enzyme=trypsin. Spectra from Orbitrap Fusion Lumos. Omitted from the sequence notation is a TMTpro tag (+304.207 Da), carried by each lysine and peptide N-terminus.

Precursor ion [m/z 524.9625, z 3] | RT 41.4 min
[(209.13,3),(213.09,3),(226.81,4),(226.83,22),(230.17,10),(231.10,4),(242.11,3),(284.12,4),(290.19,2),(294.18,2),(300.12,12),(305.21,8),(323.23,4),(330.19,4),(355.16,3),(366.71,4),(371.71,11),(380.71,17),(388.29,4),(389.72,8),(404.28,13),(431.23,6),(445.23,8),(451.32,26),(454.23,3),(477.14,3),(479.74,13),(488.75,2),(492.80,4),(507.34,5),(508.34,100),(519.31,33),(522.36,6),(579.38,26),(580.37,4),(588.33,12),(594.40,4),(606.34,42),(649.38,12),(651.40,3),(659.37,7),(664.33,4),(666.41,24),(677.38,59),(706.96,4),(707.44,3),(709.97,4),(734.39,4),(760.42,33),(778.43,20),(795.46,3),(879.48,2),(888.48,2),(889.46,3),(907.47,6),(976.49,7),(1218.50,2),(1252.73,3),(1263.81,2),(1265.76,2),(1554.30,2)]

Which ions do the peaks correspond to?
451.32 y1, 508.34 y2, 579.38 y3, 290.19 y3++, 666.41 y4, 795.46 y5, 404.28 b1, 519.31 b2, 606.34 b3, 677.38 b4, 778.43 b5, 907.47 b6, 649.38 y4-NH3, 389.72 y5-NH3++, 879.48 y6-NH3, 588.33 b3-H2O, 659.37 b4-H2O, 760.42 b5-H2O, 889.46 b6-H2O, 976.49 b7-H2O, 213.09 TE-H2O internal, 231.10 TE internal, 305.21 tag ion

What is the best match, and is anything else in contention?
- VDSATESAGK	confident, 99%

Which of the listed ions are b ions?
b1, b2, b3, b4, b5 and b6.

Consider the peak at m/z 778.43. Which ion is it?
m/z 778.43 is identified as b5, representing the first 5 residues (VDSAT), charge 1+.